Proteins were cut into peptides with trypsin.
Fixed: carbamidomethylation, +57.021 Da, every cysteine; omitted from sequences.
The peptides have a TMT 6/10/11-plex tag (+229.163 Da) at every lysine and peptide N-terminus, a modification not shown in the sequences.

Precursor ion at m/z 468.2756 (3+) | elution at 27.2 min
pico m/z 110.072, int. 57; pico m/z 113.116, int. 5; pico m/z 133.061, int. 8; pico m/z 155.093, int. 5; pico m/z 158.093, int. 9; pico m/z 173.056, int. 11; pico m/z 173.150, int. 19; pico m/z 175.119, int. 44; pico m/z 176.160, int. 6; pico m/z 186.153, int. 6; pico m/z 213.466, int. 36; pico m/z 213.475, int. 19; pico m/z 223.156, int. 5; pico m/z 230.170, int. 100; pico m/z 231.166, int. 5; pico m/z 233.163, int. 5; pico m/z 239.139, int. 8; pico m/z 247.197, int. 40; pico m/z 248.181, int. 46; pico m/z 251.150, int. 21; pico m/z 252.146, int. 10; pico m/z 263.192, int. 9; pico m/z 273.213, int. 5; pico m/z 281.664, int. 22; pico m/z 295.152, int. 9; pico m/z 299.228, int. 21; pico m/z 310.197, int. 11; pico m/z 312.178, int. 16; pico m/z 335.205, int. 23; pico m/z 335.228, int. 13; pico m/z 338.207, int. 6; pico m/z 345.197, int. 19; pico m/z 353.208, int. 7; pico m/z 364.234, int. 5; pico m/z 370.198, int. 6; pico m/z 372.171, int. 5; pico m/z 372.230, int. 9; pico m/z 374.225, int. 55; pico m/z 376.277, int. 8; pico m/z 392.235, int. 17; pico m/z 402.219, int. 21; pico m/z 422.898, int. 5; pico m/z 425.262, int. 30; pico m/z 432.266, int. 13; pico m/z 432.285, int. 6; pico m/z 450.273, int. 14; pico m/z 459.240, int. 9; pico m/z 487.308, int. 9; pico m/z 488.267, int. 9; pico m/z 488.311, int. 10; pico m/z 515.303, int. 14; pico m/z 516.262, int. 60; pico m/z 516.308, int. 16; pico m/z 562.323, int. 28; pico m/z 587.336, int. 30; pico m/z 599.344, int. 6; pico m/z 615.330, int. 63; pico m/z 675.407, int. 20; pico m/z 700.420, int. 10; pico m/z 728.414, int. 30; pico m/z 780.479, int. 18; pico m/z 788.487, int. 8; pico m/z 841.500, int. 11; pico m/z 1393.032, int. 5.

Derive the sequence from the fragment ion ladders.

The precursor appears at m/z 468.2756 with charge 3+; its neutral mass is 1401.805 Da.

y ladder from the C-terminus, baseline water + proton = 19.018:
y1 175.119: +156.101 = R
y2 312.178: +137.059 = H
y3 425.262: +113.084 = L/I
y4 562.323: +137.061 = H
y5 675.407: +113.084 = L/I
y6 788.487: +113.080 = L/I
Remaining mass between the last y ion and MH+: 614.33 = an unread stretch

b series from the N-terminal end, starting value H+ (1.007):
b1 345.197: +344.190 = D with the terminal +229.16
b2 459.240: +114.043 = N
b3 516.262: +57.022 = G
b4 615.330: +99.068 = V
b5 728.414: +113.084 = L/I
b6 841.500: +113.086 = L/I

The spectrum matches DNGVLLHIHR, whose calculated mass is 1401.804 Da. Caveat: nothing in these steps tells L from I.

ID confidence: 0.99
Annotation:
- y1, 175.119
- y2, 312.178
- y3, 425.262
- y4, 562.323
- y4^2, 281.664
- y5, 675.407
- y5^2, 338.207
- y6, 788.487
- b1, 345.197
- b2, 459.240
- b3, 516.262
- b4, 615.330
- b5, 728.414
- b6, 841.500
- y1-NH3, 158.093
- y2-NH3, 295.152
- a3, 488.267
- a4, 587.336
- a5, 700.420
- internal LLH, 364.234
- H immonium, 110.072
- cleaved tag, 230.170